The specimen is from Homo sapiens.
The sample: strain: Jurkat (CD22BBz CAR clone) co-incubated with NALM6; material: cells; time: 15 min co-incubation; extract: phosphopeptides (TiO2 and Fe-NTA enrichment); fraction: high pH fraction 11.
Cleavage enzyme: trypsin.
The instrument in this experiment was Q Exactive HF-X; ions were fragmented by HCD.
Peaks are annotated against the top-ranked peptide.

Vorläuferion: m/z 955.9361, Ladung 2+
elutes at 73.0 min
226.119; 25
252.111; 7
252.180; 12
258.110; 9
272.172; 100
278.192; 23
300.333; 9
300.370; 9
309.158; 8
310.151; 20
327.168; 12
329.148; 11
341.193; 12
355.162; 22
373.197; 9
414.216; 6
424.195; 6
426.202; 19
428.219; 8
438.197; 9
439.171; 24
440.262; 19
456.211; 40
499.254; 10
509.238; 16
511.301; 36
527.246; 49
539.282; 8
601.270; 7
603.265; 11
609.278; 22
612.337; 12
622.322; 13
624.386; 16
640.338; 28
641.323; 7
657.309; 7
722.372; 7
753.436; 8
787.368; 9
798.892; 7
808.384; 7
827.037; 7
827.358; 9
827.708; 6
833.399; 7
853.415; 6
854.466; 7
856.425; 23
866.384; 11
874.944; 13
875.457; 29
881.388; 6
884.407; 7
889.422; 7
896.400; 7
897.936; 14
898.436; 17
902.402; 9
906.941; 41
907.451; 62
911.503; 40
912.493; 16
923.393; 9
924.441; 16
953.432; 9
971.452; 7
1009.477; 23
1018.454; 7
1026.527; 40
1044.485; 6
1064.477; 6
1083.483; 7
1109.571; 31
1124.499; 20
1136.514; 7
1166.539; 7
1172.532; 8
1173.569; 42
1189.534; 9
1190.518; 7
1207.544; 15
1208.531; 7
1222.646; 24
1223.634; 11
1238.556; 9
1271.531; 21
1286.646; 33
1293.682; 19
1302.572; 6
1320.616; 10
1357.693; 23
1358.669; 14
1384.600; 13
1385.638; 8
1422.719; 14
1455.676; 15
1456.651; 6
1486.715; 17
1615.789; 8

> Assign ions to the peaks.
[(272.172, "y2"), (439.171, "y3"), (609.278, "y5"), (722.372, "y6"), (1009.477, "y9"), (1124.499, "y10"), (1271.531, "y11"), (1384.600, "y12"), (1455.676, "y13"), (327.168, "b3"), (456.211, "b4"), (527.246, "b5"), (640.338, "b6"), (787.368, "b7"), (902.402, "b8"), (1302.572, "b12"), (341.193, "y3-H3PO4"), (440.262, "y4-H3PO4"), (511.301, "y5-H3PO4"), (624.386, "y6-H3PO4"), (753.436, "y7-H3PO4"), (833.399, "y7-H2O"), (854.466, "y8-H3PO4"), (911.503, "y9-H3PO4"), (1026.527, "y10-H3PO4"), (1173.569, "y11-H3PO4"), (1207.544, "y11-CH4SO"), (1286.646, "y12-H3PO4"), (1320.616, "y12-CH4SO"), (1357.693, "y13-H3PO4"), (1486.715, "y14-H3PO4"), (856.425, "y16-H3PO4++"), (896.400, "y16-H2O++"), (309.158, "b3-H2O"), (438.197, "b4-H2O"), (509.238, "b5-H2O"), (622.322, "b6-H2O"), (428.219, "a4"), (499.254, "a5"), (612.337, "a6"), (906.941, "prec-H3PO4++"), (226.119, "internal PQ"), (258.110, "internal QE"), (329.148, "internal QEA"), (355.162, "internal PQE"), (426.202, "internal PQEA"), (539.282, "internal PQEAI"), (907.451, "prec-H3PO4++ isotope")]

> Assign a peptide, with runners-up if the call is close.
TPQEAIM[Oxidation]DGTEIAVS[Phospho]PR, probability 99%

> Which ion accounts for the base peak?
Peak m/z 272.172 -> y2: the last 2 residues (PR), charge 1+.